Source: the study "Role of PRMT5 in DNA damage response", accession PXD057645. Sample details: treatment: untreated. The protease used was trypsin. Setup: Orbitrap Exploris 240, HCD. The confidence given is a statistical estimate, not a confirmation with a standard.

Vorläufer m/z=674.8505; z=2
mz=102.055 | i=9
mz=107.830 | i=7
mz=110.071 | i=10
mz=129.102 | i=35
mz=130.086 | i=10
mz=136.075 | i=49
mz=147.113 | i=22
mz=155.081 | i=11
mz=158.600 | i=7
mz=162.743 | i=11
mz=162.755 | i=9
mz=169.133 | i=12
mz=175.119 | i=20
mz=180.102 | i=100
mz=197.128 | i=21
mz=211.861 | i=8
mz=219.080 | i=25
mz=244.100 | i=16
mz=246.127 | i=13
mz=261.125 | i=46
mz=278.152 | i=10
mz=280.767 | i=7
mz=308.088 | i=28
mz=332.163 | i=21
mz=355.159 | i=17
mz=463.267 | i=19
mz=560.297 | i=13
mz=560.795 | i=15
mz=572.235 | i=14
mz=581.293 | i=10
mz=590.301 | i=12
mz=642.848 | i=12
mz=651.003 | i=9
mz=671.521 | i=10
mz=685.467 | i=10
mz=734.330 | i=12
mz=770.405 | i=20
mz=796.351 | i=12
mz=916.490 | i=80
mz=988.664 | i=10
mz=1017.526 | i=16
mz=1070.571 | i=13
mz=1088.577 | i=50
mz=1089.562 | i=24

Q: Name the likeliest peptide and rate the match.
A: IM(ox)ATPEQVGKMK
Confidence in the match: 99%

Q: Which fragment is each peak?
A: y(8) 916.490, y(10) 1088.577, b(2) 261.125, y(1)-H2O 129.102, y(1) 147.113, b(3) 332.163, b(2)-CH4SO 197.128, y(4) 463.267, internal-PEQ 355.159, y(9) 1017.526, y(10)-H2O 1070.571, p-CH4SO++ 642.848, y(2) 278.152, y(1)-NH3 130.086, Imm-E 102.055

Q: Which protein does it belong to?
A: X-ray repair cross-complementing protein 6 (XRCC6, P12956), residues 452 to 463.

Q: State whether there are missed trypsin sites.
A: The missed-cleavage count is 1, with no cut after K10.

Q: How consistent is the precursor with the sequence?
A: The theoretical m/z is 674.8518, which gives an error of -1.9 ppm.

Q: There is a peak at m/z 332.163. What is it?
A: You are looking at b(3) at m/z 332.163, which corresponds to the first 3 residues (IMA), charge 1+.